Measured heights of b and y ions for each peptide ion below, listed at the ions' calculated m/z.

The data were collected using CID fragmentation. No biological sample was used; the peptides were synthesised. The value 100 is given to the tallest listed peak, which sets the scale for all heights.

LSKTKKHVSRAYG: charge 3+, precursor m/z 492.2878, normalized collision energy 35
(201.123;5) <b2>
(239.103;1) <y2>
(326.674;6) <y6(2+)>
(329.218;2) <b3>
(343.732;12) <b6(2+)>
(395.204;100) <y7(2+)>
(412.261;27) <b7(2+)>
(430.266;12) <b4>
(459.251;13) <y8(2+)>
(461.795;30) <b8(2+)>
(523.299;5) <y9(2+)>
(553.273;29) <y5>
(558.361;8) <b5>
(573.823;45) <y10(2+)>
(583.362;3) <b10(2+)>
(618.880;2) <b11(2+)>
(637.870;74) <y11(2+)>
(652.341;37) <y6>
(681.386;75) <y12(2+)>
(686.456;35) <b6>
(700.412;6) <b12(2+)>
(789.400;16) <y7>
(917.495;2) <y8>

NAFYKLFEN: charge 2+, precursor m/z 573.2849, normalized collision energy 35
(186.087;14) <b2>
(262.103;5) <y2>
(333.156;47) <b3>
(369.203;1) <b6(2+)>
(407.211;1) <y6(2+)>
(409.172;8) <y3>
(442.737;1) <b7(2+)>
(480.745;8) <y7(2+)>
(496.219;14) <b4>
(507.258;7) <b8(2+)>
(516.263;8) <y8(2+)>
(522.256;8) <y4>
(624.314;4) <b5>
(650.351;26) <y5>
(737.398;10) <b6>
(813.414;100) <y6>
(884.466;22) <b7>
(960.483;87) <y7>
(1013.509;26) <b8>
(1031.520;1) <y8>

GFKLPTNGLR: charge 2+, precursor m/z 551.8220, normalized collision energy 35
(175.119;1) <y1>
(205.097;1) <b2>
(272.168;1) <b5(2+)>
(288.203;2) <y2>
(329.188;1) <y6(2+)>
(333.192;7) <b3>
(345.224;1) <y3>
(385.730;1) <y7(2+)>
(408.224;1) <b8(2+)>
(446.276;57) <b4>
(449.777;18) <y8(2+)>
(459.267;2) <y4>
(523.311;8) <y9(2+)>
(543.329;31) <b5>
(560.315;3) <y5>
(644.377;1) <b6>
(657.368;100) <y6>
(758.420;1) <b7>
(770.452;32) <y7>
(815.441;1) <b8>
(898.547;2) <y8>
(928.525;1) <b9>
(1045.615;1) <y9>

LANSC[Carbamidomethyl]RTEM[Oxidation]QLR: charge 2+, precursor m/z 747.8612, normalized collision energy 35
(288.203;1) <y2>
(299.171;3) <b3>
(351.671;2) <b6(2+)>
(386.203;1) <b4>
(397.197;1) <y6(2+)>
(402.195;4) <b7(2+)>
(416.262;16) <y3>
(475.248;1) <y7(2+)>
(540.234;7) <b9(2+)>
(546.234;3) <b5>
(555.263;8) <y8(2+)>
(563.297;51) <y4>
(598.779;11) <y9(2+)>
(604.263;21) <b10(2+)>
(655.801;6) <y10(2+)>
(691.319;2) <y11(2+)>
(692.340;13) <y5>
(702.335;76) <b6>
(793.387;22) <y6>
(803.383;2) <b7>
(932.425;100) <b8>
(949.488;3) <y7>
(1079.461;6) <b9>
(1109.519;1) <y8>
(1207.519;7) <b10>
(1320.604;35) <b11>

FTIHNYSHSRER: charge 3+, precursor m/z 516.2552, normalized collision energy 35
(175.119;6) <y1>
(249.123;13) <b2>
(250.137;2) <b4(2+)>
(274.151;1) <y4(2+)>
(304.162;1) <y2>
(342.680;4) <y5(2+)>
(362.207;1) <b3>
(386.196;6) <y6(2+)>
(388.690;1) <b6(2+)>
(432.206;1) <b7(2+)>
(460.263;1) <y3>
(467.728;51) <y7(2+)>
(499.266;19) <b4>
(500.735;6) <b8(2+)>
(524.750;56) <y8(2+)>
(544.251;1) <b9(2+)>
(547.295;2) <y4>
(593.279;100) <y9(2+)>
(613.309;4) <b5>
(649.821;94) <y10(2+)>
(684.354;1) <y5>
(686.823;19) <b11(2+)>
(700.345;28) <y11(2+)>
(771.386;1) <y6>
(776.373;1) <b6>
(863.405;1) <b7>
(934.449;1) <y7>
(1243.597;1) <b10>

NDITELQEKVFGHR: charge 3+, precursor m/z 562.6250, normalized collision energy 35
(175.119;1) <y1>
(185.103;1) <y3(2+)>
(230.077;9) <b2>
(258.638;1) <y4(2+)>
(308.172;2) <y5(2+)>
(312.178;1) <y2>
(343.161;15) <b3>
(369.199;4) <y3>
(372.219;2) <y6(2+)>
(436.741;1) <y7(2+)>
(444.209;2) <b4>
(500.770;3) <y8(2+)>
(516.268;10) <y4>
(557.312;2) <y9(2+)>
(573.251;1) <b5>
(585.804;1) <b10(2+)>
(615.336;3) <y5>
(621.833;11) <y10(2+)>
(659.338;1) <b11(2+)>
(672.357;100) <y11(2+)>
(686.336;1) <b6>
(687.849;1) <b12(2+)>
(728.899;74) <y12(2+)>
(743.431;1) <y6>
(756.378;1) <b13(2+)>
(814.394;1) <b7>
(872.474;1) <y7>
(943.437;1) <b8>
(1000.532;1) <y8>
(1071.532;1) <b9>
(1170.600;1) <b10>

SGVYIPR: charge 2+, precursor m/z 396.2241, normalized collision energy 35
(145.061;2) <b2>
(175.119;1) <y1>
(244.129;35) <b3>
(272.172;14) <y2>
(274.663;1) <y4(2+)>
(324.197;34) <y5(2+)>
(352.708;3) <y6(2+)>
(385.256;23) <y3>
(407.193;8) <b4>
(520.277;9) <b5>
(548.319;100) <y4>
(617.329;1) <b6>
(647.388;5) <y5>
(704.409;1) <y6>

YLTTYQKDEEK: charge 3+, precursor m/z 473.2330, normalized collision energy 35
(147.113;1) <y1>
(203.103;1) <y3(2+)>
(276.155;3) <y2>
(277.155;10) <b2>
(324.664;1) <y5(2+)>
(378.202;1) <b3>
(388.693;1) <y6(2+)>
(405.198;1) <y3>
(449.737;1) <b7(2+)>
(470.225;1) <y7(2+)>
(479.250;1) <b4>
(507.251;1) <b8(2+)>
(520.748;4) <y8(2+)>
(571.272;100) <y9(2+)>
(571.772;100) <b9(2+)>
(627.814;9) <y10(2+)>
(636.293;1) <b10(2+)>
(642.313;1) <b5>
(648.320;1) <y5>
(770.372;1) <b6>
(776.378;1) <y6>
(898.467;1) <b7>
(939.442;1) <y7>
(1013.494;1) <b8>
(1040.490;1) <y8>
(1142.536;1) <b9>

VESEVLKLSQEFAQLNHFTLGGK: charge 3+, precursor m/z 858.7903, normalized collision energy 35
(261.156;8) <y3>
(316.150;12) <b3>
(374.240;8) <y4>
(393.224;1) <b7(2+)>
(437.233;4) <y8(2+)>
(445.193;16) <b4>
(475.287;14) <y5>
(493.282;8) <b9(2+)>
(544.261;12) <b5>
(557.311;11) <b10(2+)>
(593.322;20) <y11(2+)>
(621.832;19) <b11(2+)>
(622.356;41) <y6>
(657.345;22) <b6>
(666.857;27) <y12(2+)>
(695.367;36) <b12(2+)>
(730.885;24) <b13(2+)>
(731.378;16) <y13(2+)>
(759.415;46) <y7>
(785.440;21) <b7>
(795.407;49) <y14(2+)>
(838.923;53) <y15(2+)>
(851.457;1) <b15(2+)>
(873.458;40) <y8>
(895.465;78) <y16(2+)>
(898.524;24) <b8>
(908.478;9) <b16(2+)>
(959.513;100) <y17(2+)>
(977.007;23) <b17(2+)>
(985.556;13) <b9>
(986.542;51) <y9>
(1016.055;96) <y18(2+)>
(1050.542;7) <b18(2+)>
(1101.066;15) <b19(2+)>
(1113.615;18) <b10>
(1114.600;27) <y10>
(1130.110;12) <y20(2+)>
(1157.608;32) <b20(2+)>
(1173.626;91) <y21(2+)>
(1185.637;25) <y11>
(1214.629;17) <b22(2+)>
(1238.148;12) <y22(2+)>
(1242.658;16) <b11>
(1332.706;10) <y12>
(1389.726;5) <b12>
(1460.763;6) <b13>
(1461.749;11) <y13>
(1588.822;2) <b14>
(1589.807;1) <y14>
(1676.839;1) <y15>
(1701.906;1) <b15>
(1815.949;1) <b16>

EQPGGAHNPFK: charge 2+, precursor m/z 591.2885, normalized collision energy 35
(258.108;10) <b2>
(294.181;1) <y2>
(355.161;1) <b3>
(357.190;1) <y6(2+)>
(385.701;1) <y7(2+)>
(391.234;6) <y3>
(396.175;1) <b8(2+)>
(412.183;1) <b4>
(414.212;1) <y8(2+)>
(462.738;100) <y9(2+)>
(469.204;1) <b5>
(505.277;5) <y4>
(518.236;6) <b10(2+)>
(526.767;4) <y10(2+)>
(540.241;2) <b6>
(642.336;5) <y5>
(677.300;2) <b7>
(713.373;2) <y6>
(770.394;3) <y7>
(791.343;4) <b8>
(827.416;3) <y8>
(888.396;1) <b9>
(924.469;65) <y9>
(1035.464;2) <b10>
(1052.527;1) <y10>

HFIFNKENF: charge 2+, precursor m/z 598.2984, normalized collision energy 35
(269.137;1) <y4(2+)>
(280.129;7) <y2>
(285.135;88) <b2>
(326.158;1) <y5(2+)>
(330.169;1) <b5(2+)>
(394.216;1) <b6(2+)>
(398.219;24) <b3>
(409.172;3) <y3>
(456.235;1) <y7(2+)>
(458.737;10) <b7(2+)>
(515.759;40) <b8(2+)>
(529.769;4) <y8(2+)>
(537.267;7) <y4>
(545.287;14) <b4>
(651.310;12) <y5>
(659.330;18) <b5>
(787.425;12) <b6>
(798.378;43) <y6>
(911.462;100) <y7>
(916.468;6) <b7>
(1030.510;3) <b8>
(1058.531;31) <y8>